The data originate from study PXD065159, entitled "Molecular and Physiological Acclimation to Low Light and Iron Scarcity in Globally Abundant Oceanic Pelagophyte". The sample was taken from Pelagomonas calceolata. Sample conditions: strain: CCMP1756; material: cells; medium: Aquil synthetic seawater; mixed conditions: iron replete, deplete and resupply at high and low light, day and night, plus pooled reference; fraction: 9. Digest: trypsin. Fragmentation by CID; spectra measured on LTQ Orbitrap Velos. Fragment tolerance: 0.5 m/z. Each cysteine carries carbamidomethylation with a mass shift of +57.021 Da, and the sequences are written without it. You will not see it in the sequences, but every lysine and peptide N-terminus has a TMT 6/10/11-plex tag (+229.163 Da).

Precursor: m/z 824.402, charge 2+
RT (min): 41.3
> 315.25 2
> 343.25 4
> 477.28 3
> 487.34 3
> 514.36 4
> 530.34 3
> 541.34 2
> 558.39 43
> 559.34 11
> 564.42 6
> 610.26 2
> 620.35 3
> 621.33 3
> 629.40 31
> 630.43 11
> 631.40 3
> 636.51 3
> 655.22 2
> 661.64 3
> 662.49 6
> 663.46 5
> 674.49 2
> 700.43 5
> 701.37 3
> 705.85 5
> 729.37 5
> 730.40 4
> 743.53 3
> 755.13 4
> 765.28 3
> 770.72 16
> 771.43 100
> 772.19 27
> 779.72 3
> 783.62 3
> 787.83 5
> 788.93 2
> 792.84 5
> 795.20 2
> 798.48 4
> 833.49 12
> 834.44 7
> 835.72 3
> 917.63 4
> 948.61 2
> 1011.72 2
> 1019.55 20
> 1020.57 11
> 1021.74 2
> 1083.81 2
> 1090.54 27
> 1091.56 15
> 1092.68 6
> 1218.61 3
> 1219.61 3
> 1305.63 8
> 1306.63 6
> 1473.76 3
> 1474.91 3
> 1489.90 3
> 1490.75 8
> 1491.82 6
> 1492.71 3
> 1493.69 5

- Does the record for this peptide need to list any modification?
  Modifications to report: none.

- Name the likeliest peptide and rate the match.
  LGNDADCDAGLAAR
Match confidence: 99%
Competing matches: none close

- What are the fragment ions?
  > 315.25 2 a1+
> 343.25 4 b1+
> 477.28 3 ?
> 487.34 3 y5+
> 514.36 4 b3+
> 530.34 3 ?
> 541.34 2 y6-NH3+
> 558.39 43 y6+
> 559.34 11 y6+ iso1
> 564.42 6 ?
> 610.26 2 ?
> 620.35 3 ?
> 621.33 3 ?
> 629.40 31 b4+
> 630.43 11 b4+ iso1
> 631.40 3 ?
> 636.51 3 ?
> 655.22 2 ?
> 661.64 3 ?
> 662.49 6 ?
> 663.46 5 ?
> 674.49 2 ?
> 700.43 5 b5+
> 701.37 3 b5+ iso1
> 705.85 5 ?
> 729.37 5 ?
> 730.40 4 ?
> 743.53 3 ?
> 755.13 4 ?
> 765.28 3 ?
> 770.72 16 ?
> 771.43 100 ?
> 772.19 27 ?
> 779.72 3 ?
> 783.62 3 ?
> 787.83 5 ?
> 788.93 2 ?
> 792.84 5 ?
> 795.20 2 ?
> 798.48 4 b6-NH3+
> 833.49 12 y8+
> 834.44 7 y8+ iso1
> 835.72 3 ?
> 917.63 4 ?
> 948.61 2 y9+
> 1011.72 2 ?
> 1019.55 20 y10+
> 1020.57 11 y10+ iso1
> 1021.74 2 ?
> 1083.81 2 ?
> 1090.54 27 b8+
> 1091.56 15 b8+ iso1
> 1092.68 6 ?
> 1218.61 3 b10+
> 1219.61 3 b10+ iso1
> 1305.63 8 y13+
> 1306.63 6 y13+ iso1
> 1473.76 3 b13+
> 1474.91 3 b13+ iso1
> 1489.90 3 ?
> 1490.75 8 ?
> 1491.82 6 ?
> 1492.71 3 ?
> 1493.69 5 ?